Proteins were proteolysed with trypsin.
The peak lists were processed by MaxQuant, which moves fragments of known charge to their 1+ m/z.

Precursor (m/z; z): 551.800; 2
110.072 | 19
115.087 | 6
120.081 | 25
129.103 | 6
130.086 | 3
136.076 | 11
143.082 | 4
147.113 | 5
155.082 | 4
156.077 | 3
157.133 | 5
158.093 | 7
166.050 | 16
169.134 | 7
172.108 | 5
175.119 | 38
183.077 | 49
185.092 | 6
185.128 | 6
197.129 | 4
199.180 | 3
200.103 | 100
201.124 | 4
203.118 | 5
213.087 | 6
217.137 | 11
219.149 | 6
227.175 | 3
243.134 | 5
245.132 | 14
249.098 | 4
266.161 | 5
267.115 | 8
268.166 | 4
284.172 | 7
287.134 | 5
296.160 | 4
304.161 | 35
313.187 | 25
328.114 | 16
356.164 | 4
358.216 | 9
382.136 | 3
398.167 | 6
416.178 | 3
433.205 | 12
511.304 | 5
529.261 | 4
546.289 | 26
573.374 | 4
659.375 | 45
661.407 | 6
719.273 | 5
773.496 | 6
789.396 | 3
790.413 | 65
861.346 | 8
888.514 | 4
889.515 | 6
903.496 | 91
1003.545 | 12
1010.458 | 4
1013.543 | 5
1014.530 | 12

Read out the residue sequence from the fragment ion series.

Since the precursor at m/z 551.800 has charge 2+, its neutral mass is 1101.585 Da.

Reading from the C-terminal end, the y series starts at water plus a proton (19.018):
y1 175.119: +156.101 = R
y2 304.161: +129.042 = E
y3 433.205: +129.044 = E
y4 546.289: +113.084 = L/I
y5 659.375: +113.086 = L/I
y6 790.413: +131.038 = M
y7 903.496: +113.083 = L/I
Gap between the last y ion and the whole peptide (MH+): 199.10 = a mass that would fit A + Q

The b series goes from the N-terminus, and its starting value is a proton (1.007):
b2 200.103: +199.096 = a mass that would fit A + Q
b3 313.187: +113.084 = L/I

These singly charged ions give only part of the sequence: <199.096>LMLLEER. L is written for L/I.

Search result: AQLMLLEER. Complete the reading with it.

The gap of 199.096 is AQ, calculated 199.096.
The peptide's calculated mass is 1101.585 Da.

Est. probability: 99%
What each peak is: b(2) at 200.103 | y(7) at 903.496 | y(6) at 790.413 | b(2)-NH3 at 183.077 | y(5) at 659.375 | y(1) at 175.119 | y(2) at 304.161 | y(4) at 546.289 | b(3) at 313.187 | int LM at 245.132 | y(3) at 433.205 | y(8)-NH3 at 1014.530 | int LM-CO at 217.137 | int LML at 358.216 | y(1)-NH3 at 158.093 | y(8)-H2O at 1013.543 | y(2)-NH3 at 287.134 | a(2) at 172.108 | int LE at 243.134 | b(3)-NH3 at 296.160 | y(4)-NH3 at 529.261 | y(3)-NH3 at 416.178 | int LL at 227.175 | int LL-CO at 199.180